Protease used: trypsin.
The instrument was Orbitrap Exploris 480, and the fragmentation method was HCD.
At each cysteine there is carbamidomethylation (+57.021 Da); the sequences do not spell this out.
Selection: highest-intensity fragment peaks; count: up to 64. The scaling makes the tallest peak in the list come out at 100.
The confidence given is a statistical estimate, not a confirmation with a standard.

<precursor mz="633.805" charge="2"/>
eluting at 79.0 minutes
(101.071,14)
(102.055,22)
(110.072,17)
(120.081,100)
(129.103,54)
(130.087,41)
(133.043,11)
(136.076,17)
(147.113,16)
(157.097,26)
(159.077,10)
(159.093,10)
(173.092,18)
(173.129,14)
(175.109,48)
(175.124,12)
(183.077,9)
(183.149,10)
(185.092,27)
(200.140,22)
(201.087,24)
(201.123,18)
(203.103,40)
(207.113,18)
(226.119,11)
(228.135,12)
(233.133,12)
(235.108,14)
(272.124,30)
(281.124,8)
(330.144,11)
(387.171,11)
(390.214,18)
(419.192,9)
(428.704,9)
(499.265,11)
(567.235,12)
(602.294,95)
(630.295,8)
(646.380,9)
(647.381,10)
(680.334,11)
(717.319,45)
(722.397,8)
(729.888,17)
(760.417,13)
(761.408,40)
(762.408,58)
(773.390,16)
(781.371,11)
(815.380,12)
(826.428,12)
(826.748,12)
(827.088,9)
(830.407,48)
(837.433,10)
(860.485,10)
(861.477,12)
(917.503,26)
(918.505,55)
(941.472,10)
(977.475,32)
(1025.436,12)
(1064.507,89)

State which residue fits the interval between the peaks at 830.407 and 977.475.
Spacing 147.068 -> phenylalanine (F), residue mass 147.068.

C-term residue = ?
K = lysine.

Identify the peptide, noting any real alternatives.
TTSFLDPDGWK (prob. 99%)

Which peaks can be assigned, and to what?
147.113 -> y1, 390.214 -> y3, 602.294 -> y5, 717.319 -> y6, 830.407 -> y7, 977.475 -> y8, 1064.507 -> y9, 203.103 -> b2, 129.103 -> y1-H2O, 130.087 -> y1-NH3, 185.092 -> b2-H2O, 272.124 -> b3-H2O, 419.192 -> b4-H2O, 175.109 -> a2, 207.113 -> internal SF-CO, 235.108 -> internal SF, 120.081 -> immonium F, 159.093 -> immonium W

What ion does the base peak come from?
m/z 120.081 corresponds to immonium F, i.e. the immonium ion of phenylalanine.

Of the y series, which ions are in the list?
y1, y3, y5, y6, y7, y8 and y9.